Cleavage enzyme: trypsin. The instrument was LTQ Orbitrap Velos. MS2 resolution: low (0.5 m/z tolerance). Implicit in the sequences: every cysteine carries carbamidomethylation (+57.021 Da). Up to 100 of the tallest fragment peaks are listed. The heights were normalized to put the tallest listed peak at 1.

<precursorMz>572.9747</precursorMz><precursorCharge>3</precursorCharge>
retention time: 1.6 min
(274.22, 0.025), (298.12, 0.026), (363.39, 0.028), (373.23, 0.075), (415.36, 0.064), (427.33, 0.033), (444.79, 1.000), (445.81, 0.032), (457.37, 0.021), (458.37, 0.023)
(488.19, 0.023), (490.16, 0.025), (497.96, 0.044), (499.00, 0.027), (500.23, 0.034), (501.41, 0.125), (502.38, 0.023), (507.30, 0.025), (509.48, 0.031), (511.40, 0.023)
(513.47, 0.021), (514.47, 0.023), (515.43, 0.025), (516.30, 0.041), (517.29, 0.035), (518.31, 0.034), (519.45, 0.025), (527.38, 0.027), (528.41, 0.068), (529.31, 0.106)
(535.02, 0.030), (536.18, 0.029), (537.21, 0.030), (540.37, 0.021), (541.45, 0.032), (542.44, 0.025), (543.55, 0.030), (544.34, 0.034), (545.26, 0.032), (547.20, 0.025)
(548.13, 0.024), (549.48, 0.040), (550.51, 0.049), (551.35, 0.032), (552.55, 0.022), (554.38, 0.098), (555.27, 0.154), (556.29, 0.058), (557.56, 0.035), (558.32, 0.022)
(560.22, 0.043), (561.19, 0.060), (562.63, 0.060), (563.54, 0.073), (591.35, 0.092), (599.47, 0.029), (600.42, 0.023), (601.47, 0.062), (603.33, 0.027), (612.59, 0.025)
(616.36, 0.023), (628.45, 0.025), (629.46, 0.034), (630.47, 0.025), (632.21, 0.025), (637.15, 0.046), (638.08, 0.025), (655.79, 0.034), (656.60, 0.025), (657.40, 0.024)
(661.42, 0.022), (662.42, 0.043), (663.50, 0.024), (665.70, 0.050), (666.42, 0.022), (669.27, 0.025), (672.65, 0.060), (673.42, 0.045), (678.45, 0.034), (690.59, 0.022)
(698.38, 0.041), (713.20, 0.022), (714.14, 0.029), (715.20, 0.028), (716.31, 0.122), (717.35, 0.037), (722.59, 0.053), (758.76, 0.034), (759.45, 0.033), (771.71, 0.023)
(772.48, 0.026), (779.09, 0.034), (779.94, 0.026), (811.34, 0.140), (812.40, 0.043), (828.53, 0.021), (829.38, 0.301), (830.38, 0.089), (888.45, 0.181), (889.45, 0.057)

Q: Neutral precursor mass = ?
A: (m/z − 1.00728) × 3 = 1715.902 Da.

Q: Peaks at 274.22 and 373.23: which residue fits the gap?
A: gap=99.01; residue=valine (V); residue mass=99.07

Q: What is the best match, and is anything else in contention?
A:
1) GETVESLIPEAFAVVR (prob. 99%)

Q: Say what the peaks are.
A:
444.79	y8^2
829.38	b8
888.45	y8
555.27	b11-18^2 or b11-17^2
811.34	b8-18
501.41	y9^2
716.31	b7
591.35	y5
373.23	y3
889.45	y8 isotope
662.42	y6
812.40	b8-18 isotope
717.35	b7 isotope
603.33	b6
274.22	y2
663.50	y6 isotope

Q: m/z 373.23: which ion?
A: The annotation at m/z 373.23 is y3, which stands for the last 3 residues (VVR), charge 1+.

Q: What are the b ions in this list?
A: b6, b7 and b8.